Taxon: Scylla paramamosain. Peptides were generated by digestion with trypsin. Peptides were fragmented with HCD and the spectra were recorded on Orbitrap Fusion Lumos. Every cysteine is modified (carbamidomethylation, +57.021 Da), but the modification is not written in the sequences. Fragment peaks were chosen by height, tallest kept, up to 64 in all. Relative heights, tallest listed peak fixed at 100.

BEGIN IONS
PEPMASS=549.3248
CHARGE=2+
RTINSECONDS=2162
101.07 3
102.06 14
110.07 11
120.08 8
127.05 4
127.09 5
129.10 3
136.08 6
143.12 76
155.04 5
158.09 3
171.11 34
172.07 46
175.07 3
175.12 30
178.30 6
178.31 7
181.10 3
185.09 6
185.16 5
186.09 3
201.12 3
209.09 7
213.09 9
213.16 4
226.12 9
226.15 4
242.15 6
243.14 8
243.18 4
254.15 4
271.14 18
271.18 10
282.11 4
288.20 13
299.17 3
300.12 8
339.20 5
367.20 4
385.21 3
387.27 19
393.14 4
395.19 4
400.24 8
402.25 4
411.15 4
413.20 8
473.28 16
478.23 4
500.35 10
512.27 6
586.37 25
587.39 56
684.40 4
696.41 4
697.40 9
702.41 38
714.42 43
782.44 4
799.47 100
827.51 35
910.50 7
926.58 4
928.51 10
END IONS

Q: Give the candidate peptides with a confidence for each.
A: GNVLQIANIR
Match confidence: 99%

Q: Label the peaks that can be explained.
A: imm(Q) (101.07), b2-NH3+ (155.04), y1-NH3+ (158.09), b2+ (172.07), y1+ (175.12), a3+ (243.14), b3+ (271.14), y2-NH3+ (271.18), y2+ (288.20), internal IAN (299.17), b4-NH3+ (367.20), y3+ (402.25), y4+ (473.28), y5+ (586.37), y6-NH3+ (697.40), y6+ (714.42), y7+ (827.51), y8+ (926.58)

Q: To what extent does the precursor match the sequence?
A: Calc. m/z 549.3249, error -0.2 ppm.

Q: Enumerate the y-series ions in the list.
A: y1, y2, y3, y4, y5, y6, y7 and y8.